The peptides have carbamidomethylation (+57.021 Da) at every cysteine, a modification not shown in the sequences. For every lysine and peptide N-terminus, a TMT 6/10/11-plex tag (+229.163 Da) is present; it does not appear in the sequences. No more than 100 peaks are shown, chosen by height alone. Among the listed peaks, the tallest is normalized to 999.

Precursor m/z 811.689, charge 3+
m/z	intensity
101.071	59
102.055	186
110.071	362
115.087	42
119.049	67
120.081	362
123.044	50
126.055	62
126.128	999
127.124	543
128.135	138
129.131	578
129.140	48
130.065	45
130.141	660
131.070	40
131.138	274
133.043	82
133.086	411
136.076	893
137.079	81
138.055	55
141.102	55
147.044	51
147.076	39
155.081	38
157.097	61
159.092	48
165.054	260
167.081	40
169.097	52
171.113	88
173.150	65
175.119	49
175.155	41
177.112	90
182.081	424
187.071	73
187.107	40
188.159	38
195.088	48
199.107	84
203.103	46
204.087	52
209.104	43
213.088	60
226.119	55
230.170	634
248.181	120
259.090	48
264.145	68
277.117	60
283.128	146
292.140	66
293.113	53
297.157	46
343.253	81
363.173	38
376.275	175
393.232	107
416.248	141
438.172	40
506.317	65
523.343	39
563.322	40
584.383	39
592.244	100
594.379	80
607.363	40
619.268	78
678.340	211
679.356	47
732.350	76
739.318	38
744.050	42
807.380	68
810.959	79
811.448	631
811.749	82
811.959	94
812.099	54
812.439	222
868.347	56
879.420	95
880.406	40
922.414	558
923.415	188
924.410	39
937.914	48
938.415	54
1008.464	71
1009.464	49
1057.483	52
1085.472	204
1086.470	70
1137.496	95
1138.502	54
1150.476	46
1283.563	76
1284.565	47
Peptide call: WFDEDYPTPGHAGGDFETY
Estimated confidence: very high, 99%
Next best: n/a
Calculated mass: 2432.0436 Da; Cleavages seen: 11 of 18; Protein match: Mucin 5AC, oligomeric mucus/gel-forming (A0A9L0SP35); Organism: Equus caballus; Termini: one end was not made by the enzyme; Order not fixed by the main ion series: P7-T8, P9-G14, F16-E17
Peak assignments:
126.128 tag reporter
136.076 immonium Y
130.141 tag reporter
230.170 intact tag
129.131 tag reporter
922.414 b5
127.124 tag reporter
182.081 y1
110.071 immonium H
120.081 immonium F
131.138 tag reporter
678.340 b3
1085.472 b6
923.415 b5 iso1
102.055 immonium E
283.128 y2
416.248 b1
128.135 tag reporter
171.113 internal-PT-CO
199.107 internal-PT
137.079 immonium Y iso1
1283.563 b8
1086.470 b6 iso1
807.380 b4
292.140 internal-PGH
277.117 internal-FE
938.415 b15++ iso1
1057.483 a6
129.140 tag reporter
937.914 b15++
159.092 immonium W
195.088 internal-GH
1284.565 b8 iso1
1150.476 y11
209.104 internal-HA
880.406 b14++
563.322 b2
155.081 internal-PG

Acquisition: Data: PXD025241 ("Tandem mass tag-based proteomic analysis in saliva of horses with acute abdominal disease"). The biological source of the sample is Equus caballus. Recorded for this sample: material: saliva; mixed conditions: acute abdominal disease and healthy horses with pooled internal standard. Proteolysis was carried out with trypsin. Acquisition instrument: Q Exactive Plus.